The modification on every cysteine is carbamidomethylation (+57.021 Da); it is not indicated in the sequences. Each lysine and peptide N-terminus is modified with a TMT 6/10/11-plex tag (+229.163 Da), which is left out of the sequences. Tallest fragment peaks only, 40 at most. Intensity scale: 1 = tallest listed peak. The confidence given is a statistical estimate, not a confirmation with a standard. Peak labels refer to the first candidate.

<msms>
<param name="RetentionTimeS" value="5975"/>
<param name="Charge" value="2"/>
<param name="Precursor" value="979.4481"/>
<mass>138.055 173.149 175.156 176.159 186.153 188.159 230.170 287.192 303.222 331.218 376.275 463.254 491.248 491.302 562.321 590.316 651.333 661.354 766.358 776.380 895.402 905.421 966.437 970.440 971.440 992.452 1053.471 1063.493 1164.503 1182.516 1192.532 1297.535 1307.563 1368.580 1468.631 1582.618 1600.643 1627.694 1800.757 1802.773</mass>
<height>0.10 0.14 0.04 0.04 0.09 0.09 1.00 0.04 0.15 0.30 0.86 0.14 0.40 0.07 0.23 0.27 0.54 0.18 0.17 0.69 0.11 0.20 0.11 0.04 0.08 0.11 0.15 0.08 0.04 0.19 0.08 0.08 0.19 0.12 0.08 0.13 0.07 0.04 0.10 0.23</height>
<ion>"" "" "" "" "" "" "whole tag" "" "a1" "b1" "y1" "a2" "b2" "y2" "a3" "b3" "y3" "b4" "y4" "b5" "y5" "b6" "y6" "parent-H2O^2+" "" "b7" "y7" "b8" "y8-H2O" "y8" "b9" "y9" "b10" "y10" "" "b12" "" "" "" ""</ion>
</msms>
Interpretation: TCVADESAEN[Deamidated]CDK
Posterior probability: 99%
Calculated monoisotopic mass: 1956.8811 Da
Matched intensity: 85%
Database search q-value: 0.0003
Protein match: Albumin (ALB, P02768)
Residues: 76-88
Neutral mass: 1956.882 Da
Residues the ladder does not order: none

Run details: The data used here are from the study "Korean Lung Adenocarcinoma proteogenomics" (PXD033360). Species: Homo sapiens. The protease here was trypsin. The mass spectrometer used was Q Exactive, with HCD as the fragmentation method.